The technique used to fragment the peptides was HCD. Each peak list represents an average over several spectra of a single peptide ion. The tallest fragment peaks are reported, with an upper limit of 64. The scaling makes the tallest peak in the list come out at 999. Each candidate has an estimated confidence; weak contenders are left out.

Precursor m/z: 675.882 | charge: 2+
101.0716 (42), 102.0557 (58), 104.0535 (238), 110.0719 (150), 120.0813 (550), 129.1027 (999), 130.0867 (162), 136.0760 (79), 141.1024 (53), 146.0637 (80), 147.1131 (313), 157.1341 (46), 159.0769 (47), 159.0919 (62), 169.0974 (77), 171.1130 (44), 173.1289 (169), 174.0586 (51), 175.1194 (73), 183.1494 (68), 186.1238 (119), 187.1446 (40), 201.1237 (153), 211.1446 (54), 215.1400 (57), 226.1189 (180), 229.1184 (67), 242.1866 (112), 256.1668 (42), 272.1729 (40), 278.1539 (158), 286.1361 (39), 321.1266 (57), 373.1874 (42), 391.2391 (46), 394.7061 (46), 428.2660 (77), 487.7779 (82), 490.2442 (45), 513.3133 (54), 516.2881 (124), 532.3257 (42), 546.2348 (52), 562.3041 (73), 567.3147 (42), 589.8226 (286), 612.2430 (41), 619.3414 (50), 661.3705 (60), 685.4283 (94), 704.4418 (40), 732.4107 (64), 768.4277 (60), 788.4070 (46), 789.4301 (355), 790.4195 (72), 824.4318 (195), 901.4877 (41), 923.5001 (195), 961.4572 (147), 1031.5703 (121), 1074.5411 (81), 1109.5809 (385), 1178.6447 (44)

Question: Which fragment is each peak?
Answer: {"175.1194": "y1 +R", "272.1729": "y2 +P", "532.3257": "y4 +LF", "661.3705": "y5 +E", "824.4318": "y6 +Y", "923.5001": "y7 +V", "1109.5809": "y8 +W", "619.3414": "y9++ +K", "242.1866": "b2 +IK", "428.2660": "b3 +W", "102.0557": "E immonium", "120.0813": "F immonium", "136.0760": "Y immonium", "159.0919": "W immonium"}

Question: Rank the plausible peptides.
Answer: IKWVYELFPR - very strong

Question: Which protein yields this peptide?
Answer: High-affinity branched-chain amino acid transport ATP-binding protein LivF (livF, P22731), residues 117 to 126.

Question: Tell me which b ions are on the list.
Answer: b2 and b3.